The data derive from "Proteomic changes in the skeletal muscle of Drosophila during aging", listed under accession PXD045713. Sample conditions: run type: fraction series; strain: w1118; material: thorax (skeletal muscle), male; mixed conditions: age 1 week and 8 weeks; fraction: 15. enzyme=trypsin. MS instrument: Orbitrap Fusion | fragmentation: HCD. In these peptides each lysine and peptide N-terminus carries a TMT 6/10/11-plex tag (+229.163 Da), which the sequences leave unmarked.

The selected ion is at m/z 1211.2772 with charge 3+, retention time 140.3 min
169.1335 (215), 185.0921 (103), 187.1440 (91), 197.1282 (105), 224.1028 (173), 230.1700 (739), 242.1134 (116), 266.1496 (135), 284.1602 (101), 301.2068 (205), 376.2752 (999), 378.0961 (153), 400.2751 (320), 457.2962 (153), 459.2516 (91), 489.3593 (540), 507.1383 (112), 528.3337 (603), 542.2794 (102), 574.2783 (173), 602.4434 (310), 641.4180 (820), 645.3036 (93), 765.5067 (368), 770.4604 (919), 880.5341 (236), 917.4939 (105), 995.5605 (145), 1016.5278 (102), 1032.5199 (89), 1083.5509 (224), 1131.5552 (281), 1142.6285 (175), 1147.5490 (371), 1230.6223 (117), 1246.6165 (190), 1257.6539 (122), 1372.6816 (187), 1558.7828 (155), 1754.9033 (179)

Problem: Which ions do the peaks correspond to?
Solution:
* 376.28 = y1
* 770.46 = b6
* 641.42 = b5
* 230.17 = whole tag
* 528.33 = b4
* 489.36 = y2
* 1147.55 = b9
* 765.51 = y4
* 400.28 = b2
* 602.44 = y3
* 880.53 = y5
* 1083.55 = b9-CH4SO
* 169.13 = int(PV-CO)
* 301.21 = b1
* 1246.62 = b10
* 1372.68 = y9
* 1754.90 = y13
* 1142.63 = y7
* 1558.78 = y11
* 457.30 = b3
* 378.10 = int(M(ox)DD)
* 995.56 = y6
* 266.15 = int(PVS-H2O)
* 1257.65 = y8
* 507.14 = int(EM(ox)DD)
* 917.49 = b7
* 197.13 = int(PV)
* 284.16 = int(PVS)
* 1032.52 = b8

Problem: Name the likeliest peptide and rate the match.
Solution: {"AVGALEM(ox)DDVGTTIMQPVSVDDFDDYLLK": "confident"}

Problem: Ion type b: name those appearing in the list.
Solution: b1, b2, b3, b4, b5, b6, b7, b8, b9 and b10.

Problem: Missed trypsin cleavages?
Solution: Count: 0.

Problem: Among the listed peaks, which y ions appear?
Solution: y1, y2, y3, y4, y5, y6, y7, y8, y9, y11 and y13.

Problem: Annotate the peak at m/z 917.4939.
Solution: Identity of m/z 917.4939: b7 - the first 7 residues (AVGALEM), charge 1+.